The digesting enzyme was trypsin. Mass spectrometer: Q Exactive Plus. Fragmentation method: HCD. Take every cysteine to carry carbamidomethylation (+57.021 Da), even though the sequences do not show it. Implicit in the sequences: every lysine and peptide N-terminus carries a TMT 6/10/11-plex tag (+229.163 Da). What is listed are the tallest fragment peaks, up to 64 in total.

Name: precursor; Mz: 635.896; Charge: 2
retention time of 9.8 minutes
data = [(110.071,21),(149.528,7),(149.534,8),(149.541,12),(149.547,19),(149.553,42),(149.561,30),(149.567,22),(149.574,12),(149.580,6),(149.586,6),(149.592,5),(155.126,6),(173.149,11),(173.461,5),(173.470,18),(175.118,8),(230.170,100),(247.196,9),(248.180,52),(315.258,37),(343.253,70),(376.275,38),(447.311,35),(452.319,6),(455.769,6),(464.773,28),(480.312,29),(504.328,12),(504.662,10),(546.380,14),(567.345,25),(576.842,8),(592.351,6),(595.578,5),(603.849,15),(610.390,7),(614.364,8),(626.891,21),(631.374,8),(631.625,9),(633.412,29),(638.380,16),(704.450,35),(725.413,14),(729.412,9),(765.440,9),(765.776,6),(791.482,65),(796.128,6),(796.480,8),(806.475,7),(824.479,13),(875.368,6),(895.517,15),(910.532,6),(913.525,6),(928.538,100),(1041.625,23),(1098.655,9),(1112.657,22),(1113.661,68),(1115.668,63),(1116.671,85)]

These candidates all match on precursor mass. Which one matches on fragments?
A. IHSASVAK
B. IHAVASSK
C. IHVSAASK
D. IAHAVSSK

Answer: A

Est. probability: 99%
Fragment ions:
  928.54 y7
  230.17 intact tag
  343.25 b1
  791.48 y6
  376.28 y1
  315.26 a1
  704.45 y5
  447.31 y2
  633.41 y4
  480.31 b2
  464.77 y7(2+)
  567.35 b3
  626.89 precursor-H2O(2+)
  110.07 Imm-H
  638.38 b4
  895.52 b7
  725.41 b5
  546.38 y3
  824.48 b6
  796.48 a6
  610.39 a4
  806.48 b6-H2O
  455.77 y7-H2O(2+)
  452.32 a2
  910.53 y7-H2O